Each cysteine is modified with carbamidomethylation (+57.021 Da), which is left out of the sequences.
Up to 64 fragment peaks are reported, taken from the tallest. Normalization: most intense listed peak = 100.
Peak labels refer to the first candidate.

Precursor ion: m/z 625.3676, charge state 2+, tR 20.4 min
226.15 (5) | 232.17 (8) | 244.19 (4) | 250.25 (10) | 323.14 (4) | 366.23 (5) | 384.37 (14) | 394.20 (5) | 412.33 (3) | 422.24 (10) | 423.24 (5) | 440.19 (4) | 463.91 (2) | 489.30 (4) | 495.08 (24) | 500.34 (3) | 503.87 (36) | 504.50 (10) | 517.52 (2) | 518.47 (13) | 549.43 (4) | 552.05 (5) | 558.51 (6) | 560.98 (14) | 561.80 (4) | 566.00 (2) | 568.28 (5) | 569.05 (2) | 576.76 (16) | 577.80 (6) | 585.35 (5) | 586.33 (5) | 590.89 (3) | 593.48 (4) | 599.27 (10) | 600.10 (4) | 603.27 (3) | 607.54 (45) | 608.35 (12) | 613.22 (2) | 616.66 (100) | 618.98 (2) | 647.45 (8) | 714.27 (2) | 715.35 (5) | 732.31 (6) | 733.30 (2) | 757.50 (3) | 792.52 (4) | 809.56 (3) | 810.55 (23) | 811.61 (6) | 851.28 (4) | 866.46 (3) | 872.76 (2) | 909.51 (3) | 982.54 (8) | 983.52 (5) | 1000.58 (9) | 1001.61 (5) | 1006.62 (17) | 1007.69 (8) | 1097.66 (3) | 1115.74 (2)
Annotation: p-H2O++ (616.66), y8++ (503.87), y8-H2O++ (495.08), y6 (810.55), y8 (1006.62), y9++ (560.98), y3 (384.37), y4 (518.47), y2 (250.25), b4-H2O (422.24), b8 (1000.58), y5 (647.45), y2-H2O (232.17), y8 isotope (1007.69), b8-H2O (982.54), b6 (732.31), y6 isotope (811.61), b2-H2O (226.15), b8 isotope (1001.61), b5-H2O (585.35), b6-NH3 (715.35), y6-H2O (792.52), b4 (440.19), b2 (244.19), b3-H2O (323.14), b9 (1097.66), b7 (866.46), b5 (603.27), a4 (412.33), b6 isotope (733.30), b6-H2O (714.27)
Matches: {"ENPVYEK[Label:13C(6)]K[Label:13C(6)]PK[Label:13C(6)]": "confident, 99%"}
Modified residues: a heavy SILAC label on K7, a heavy SILAC label on K8 and a heavy SILAC label on K10 | Chemical formula: C38[13C]18H90N14O17 | Calculated mass: 1248.7212 Da | Precursor error: -0.5 ppm | Intensity explained: 65% | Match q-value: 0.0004 | Source protein: Large ribosomal subunit protein uL18 (Rpl5, P47962) | Position in protein: 249-258 | Taxon: Mus musculus | Order taken from the database: P3-V4

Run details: The sample was obtained from Mus musculus. Male mice were fed a heavy-lysine SILAC diet for 3-week pulses at different ages (weaning to 7 weeks, with or without a 3-week light chase; 12–15 weeks; 42–45 weeks). The study measured new protein incorporation into cartilage, bone, skin and plasma to follow proteome turnover during skeletal growth and ageing. Experimental condition: treatment: pulsed SILAC heavy lysine diet. Digestion was done with trypsin. Fragmentation technique: CID. Fragment masses are of low resolution, good to about 0.5 m/z.